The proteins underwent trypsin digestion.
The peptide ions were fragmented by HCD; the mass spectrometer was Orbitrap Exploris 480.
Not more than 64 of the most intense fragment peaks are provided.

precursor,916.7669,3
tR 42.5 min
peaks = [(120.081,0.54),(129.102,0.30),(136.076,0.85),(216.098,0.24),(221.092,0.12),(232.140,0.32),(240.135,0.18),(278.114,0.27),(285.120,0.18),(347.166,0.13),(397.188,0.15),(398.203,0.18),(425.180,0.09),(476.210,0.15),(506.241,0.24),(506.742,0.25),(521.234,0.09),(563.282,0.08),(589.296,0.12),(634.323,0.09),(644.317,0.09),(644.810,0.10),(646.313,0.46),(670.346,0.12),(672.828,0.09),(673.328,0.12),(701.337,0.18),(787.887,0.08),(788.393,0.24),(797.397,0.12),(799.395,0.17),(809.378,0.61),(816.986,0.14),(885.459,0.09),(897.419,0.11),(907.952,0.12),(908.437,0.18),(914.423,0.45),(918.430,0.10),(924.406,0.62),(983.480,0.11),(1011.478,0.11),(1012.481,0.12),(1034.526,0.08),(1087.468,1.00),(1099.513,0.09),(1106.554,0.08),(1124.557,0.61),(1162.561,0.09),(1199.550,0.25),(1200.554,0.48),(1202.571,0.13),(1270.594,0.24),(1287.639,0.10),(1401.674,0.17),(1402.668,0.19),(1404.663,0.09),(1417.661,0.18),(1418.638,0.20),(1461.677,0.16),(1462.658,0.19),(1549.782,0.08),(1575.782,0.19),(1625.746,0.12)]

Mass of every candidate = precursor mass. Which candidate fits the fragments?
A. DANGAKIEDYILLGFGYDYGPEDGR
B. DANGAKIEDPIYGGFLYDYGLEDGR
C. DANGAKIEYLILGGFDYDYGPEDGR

B, that is, DANGAKIEDPIYGGFLYDYGLEDGR. How many b and y ions does each candidate match? 6 for A, 22 for B and 5 for C.

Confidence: very high, 99%
Peak annotations:
* 120.081 = imm. F
* 136.076 = imm. Y
* 221.092 = internal-YG
* 232.140 = y2
* 278.114 = internal-YGG
* 347.166 = y3
* 425.180 = internal-YGGF
* 476.210 = y4
* 506.241 = b10²⁺
* 506.742 = b10²⁺ iso1
* 589.296 = y5
* 644.317 = b12²⁺
* 646.313 = y6
* 670.346 = b7
* 672.828 = b13²⁺
* 673.328 = b13²⁺ iso1
* 701.337 = b14²⁺
* 799.395 = b8
* 809.378 = y7
* 914.423 = b9
* 924.406 = y8
* 983.480 = a10
* 1011.478 = b10
* 1012.481 = b10 iso1
* 1087.468 = y9
* 1106.554 = b11-H2O
* 1124.557 = b11
* 1200.554 = y10
* 1270.594 = b12-NH3
* 1287.639 = b12
* 1401.674 = b14
* 1402.668 = b14 iso1
* 1404.663 = y12
* 1461.677 = y13